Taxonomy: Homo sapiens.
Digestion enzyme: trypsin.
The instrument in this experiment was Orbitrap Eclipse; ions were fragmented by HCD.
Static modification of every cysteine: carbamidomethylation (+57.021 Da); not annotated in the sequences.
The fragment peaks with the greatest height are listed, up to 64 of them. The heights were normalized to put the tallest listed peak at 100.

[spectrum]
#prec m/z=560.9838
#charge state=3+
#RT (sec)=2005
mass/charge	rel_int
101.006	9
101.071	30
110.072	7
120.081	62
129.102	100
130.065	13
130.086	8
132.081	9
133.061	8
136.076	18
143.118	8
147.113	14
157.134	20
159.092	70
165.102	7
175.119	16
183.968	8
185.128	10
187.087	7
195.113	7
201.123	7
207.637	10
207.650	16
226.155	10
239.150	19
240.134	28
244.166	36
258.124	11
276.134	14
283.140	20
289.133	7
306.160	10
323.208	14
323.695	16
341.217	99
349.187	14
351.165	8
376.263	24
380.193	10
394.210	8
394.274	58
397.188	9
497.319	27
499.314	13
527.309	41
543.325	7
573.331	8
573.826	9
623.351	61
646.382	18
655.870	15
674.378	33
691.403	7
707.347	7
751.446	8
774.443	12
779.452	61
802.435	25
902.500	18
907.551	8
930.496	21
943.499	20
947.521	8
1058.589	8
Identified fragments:
Q immonium	101.07
F immonium	120.08
y1-H2O	129.10
y1-NH3	130.09
y1	147.11
W immonium	159.09
y2-H2O	226.16
y2	244.17
int. PGQ	283.14
y3-H2O	323.21
y3	341.22
int. PGQP	380.19
a4	499.31
b4	527.31
y6	623.35
a5	646.38
b5	674.38
y7	751.45
a6	774.44
b6	802.44
a7	902.50
b7	930.50
b8	1058.59
ID: RLAWFQQKPGQPPK (very strong, 99%)
Elemental formula: C79H121N23O18
Share of listed intensity explained: 56%
Bonds covered: 8 of 13
Precursor neutral mass: 1679.930 Da